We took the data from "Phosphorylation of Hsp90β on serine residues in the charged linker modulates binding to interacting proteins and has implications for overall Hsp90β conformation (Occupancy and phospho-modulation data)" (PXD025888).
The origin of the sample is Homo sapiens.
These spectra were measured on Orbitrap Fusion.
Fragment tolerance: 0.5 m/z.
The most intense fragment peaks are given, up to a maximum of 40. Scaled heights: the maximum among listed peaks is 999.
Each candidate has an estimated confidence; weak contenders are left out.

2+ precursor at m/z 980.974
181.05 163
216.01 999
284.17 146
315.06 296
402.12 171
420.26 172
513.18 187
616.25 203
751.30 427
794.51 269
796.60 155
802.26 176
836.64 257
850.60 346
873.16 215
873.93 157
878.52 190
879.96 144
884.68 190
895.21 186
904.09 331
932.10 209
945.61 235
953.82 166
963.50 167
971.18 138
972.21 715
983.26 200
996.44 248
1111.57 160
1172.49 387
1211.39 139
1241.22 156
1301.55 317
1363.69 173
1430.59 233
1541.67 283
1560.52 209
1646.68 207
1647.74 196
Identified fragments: 284.17 = y2 +EK(+8), 420.26 = y3 +K(+8), 751.30 = y6 +ESD, 850.60 = y7 +V, 1172.49 = y10 +GK(+8)E, 1301.55 = y11 +E, 1430.59 = y12 +E, 1646.68 = y14 +SE, 216.01 = b2 +SQ, 315.06 = b3 +V, 402.12 = b4 +S, 904.09 = b16^2, 513.18 = b5-H2O, 1541.67 = b14 or y13-H2O, 972.21 = precursor-H2O^2, 1647.74 = y14 isotope
Best candidate: SQVSEEEGK(+8)EVESDK(+8)EK(+8) (99%)
Mods: a heavy SILAC label on K9, a heavy SILAC label on K15 and a heavy SILAC label on K17
Chemical formula: C60[13C]18H129N15[15N]6O36
Intensity explained: 55%
Backbone bonds with an ion: 11 of 16
Protein: Protein 4.1 (EPB41, P11171)
Measured neutral mass: 1959.933 Da